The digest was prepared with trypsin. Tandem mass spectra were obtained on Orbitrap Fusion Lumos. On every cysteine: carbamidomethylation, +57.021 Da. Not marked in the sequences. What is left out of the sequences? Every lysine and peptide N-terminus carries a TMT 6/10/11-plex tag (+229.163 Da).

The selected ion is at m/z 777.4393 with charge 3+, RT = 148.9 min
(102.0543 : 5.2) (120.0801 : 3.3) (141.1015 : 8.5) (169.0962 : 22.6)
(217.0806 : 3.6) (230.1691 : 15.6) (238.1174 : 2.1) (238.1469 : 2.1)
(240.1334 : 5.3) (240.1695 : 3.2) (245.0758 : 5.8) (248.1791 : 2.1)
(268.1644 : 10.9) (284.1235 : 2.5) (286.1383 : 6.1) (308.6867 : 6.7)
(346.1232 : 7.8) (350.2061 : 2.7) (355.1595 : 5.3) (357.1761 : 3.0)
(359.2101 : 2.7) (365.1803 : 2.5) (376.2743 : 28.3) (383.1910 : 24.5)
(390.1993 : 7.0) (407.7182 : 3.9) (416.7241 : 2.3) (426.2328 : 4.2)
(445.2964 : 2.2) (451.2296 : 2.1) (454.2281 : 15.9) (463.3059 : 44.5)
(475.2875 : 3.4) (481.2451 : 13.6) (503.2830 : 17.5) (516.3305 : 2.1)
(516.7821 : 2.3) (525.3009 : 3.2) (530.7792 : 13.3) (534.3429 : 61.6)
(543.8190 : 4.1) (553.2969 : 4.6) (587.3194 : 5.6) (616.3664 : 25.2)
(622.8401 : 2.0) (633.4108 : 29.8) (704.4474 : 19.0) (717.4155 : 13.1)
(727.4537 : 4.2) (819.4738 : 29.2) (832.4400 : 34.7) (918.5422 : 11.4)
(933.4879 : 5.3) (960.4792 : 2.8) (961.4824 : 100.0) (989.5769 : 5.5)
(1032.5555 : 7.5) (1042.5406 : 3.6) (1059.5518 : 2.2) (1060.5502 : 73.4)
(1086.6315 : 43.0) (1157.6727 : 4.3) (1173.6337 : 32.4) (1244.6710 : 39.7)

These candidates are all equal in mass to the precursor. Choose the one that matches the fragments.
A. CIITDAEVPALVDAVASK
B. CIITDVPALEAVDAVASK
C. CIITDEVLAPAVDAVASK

Candidate C: CIITDEVLAPAVDAVASK.

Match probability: 99%
Fragment annotation: 376.2743 (y1 +K) | 463.3059 (y2 +S) | 534.3429 (y3 +A) | 633.4108 (y4 +V) | 704.4474 (y5 +A) | 819.4738 (y6 +D) | 918.5422 (y7 +V) | 989.5769 (y8 +A) | 1086.6315 (y9 +P) | 543.8190 (y9^2+) | 1157.6727 (y10 +A) | 390.1993 (b1 +C) | 503.2830 (b2 +I) | 616.3664 (b3 +I) | 717.4155 (b4 +T) | 832.4400 (b5 +D) | 961.4824 (b6 +E) | 1060.5502 (b7 +V) | 1173.6337 (b8 +L) | 1244.6710 (b9 +A) | 445.2964 (y2-18) | 516.3305 (y3-18) | 1042.5406 (b7-18) | 475.2875 (a2) | 933.4879 (a6) | 1032.5555 (a7) | 141.1015 (int. AP-28) | 169.0962 (int. AP) | 217.0806 (int. TD) | 240.1334 (int. APA) | 245.0758 (int. DE) | 268.1644 (int. PAV) | 286.1383 (int. AVD) | 346.1232 (int. TDE) | 357.1761 (int. AVDA) | 383.1910 (int. PAVD) | 454.2281 (int. PAVDA) | 553.2969 (int. PAVDAV) | 102.0543 (imm E) | 230.1691 (tag ion)